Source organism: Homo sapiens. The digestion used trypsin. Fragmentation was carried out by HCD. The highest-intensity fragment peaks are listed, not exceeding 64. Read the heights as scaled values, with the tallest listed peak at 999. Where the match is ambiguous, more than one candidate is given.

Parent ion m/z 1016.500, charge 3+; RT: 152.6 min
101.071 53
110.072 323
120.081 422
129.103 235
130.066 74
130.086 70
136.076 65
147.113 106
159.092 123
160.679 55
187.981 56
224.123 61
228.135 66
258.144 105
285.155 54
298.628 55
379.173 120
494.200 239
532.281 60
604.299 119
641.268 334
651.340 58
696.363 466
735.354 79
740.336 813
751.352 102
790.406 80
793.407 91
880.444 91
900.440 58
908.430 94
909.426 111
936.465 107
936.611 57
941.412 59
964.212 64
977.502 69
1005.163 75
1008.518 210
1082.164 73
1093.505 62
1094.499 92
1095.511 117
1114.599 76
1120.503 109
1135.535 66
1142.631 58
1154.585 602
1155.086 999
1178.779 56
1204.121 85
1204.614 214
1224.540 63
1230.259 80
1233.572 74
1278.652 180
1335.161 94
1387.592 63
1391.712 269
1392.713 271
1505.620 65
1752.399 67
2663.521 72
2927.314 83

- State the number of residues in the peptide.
  A total of 27 residues.

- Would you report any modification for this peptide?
  Yes. Modification entry: acetylation on the N-terminus.

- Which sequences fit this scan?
  [Acetyl]-AQHDFVPAWLNFSTPQSAKSPTATFEK - 0.99

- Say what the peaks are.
  101.071,imm(Q)
110.072,imm(H)
120.081,imm(F)
129.103,y1-H2O+
130.066,y2-NH3++
130.086,y1-NH3+
147.113,y1+
159.092,imm(W)
228.135,internal LN
258.144,y2-H2O+
379.173,b3+
494.200,b4+
604.299,b10++
641.268,b5+
696.363,y6+
740.336,b6+
790.406,y15++
793.407,y7+
880.444,y8+
908.430,b8+
977.502,y18++
1094.499,b9+
1095.511,b9+ M+1
1154.585,y21++
1155.086,y21++ M+1
1204.121,y22++
1204.614,y22++ M+1
1335.161,y24++
1391.712,y13+
1392.713,y13+ M+1